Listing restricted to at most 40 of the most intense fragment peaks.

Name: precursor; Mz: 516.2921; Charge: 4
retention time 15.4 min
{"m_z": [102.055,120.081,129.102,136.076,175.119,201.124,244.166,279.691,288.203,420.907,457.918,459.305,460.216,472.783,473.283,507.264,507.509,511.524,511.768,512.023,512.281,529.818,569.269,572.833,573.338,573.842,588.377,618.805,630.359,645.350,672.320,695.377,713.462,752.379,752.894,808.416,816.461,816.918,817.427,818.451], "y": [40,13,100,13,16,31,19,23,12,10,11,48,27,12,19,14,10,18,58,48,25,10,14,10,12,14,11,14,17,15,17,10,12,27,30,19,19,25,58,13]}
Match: KYAEEIHEHVIIKEVPK
How sure: 90%
Modifications: none | Chemical formula: C95H152N24O27 | Theoretical neutral mass: 2061.1259 Da | Error: +6.5 ppm | Share of listed intensity explained: 30% | Bonds covered: 5 of 16 | Organism: Methanococcus maripaludis | Order taken from the database: Y2-H9, I12-V15, P16-K17
Labelled peaks: 129.102 (y1-H2O); 512.023 (precursor-NH3++++); 102.055 (imm. E); 244.166 (y2); 645.350 (y16+++); 569.269 (b9++); 618.805 (b10++); 136.076 (imm. Y); 713.462 (y6)

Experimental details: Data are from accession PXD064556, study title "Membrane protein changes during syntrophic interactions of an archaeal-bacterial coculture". The study covers Nitratidesulfovibrio vulgaris str. Hildenborough and Methanococcus maripaludis S2. The study examines how membrane proteins change when the methanogenic archaeon Methanococcus maripaludis grows in syntrophic coculture with the bacterium Desulfovibrio vulgaris. Monocultures of each partner and cocultures were grown anaerobically in CCMA medium to stationary phase, in 5 biological replicates each, and analysed by label-free proteomics. Cleavage enzyme: trypsin. Setup: Orbitrap Exploris 480, HCD.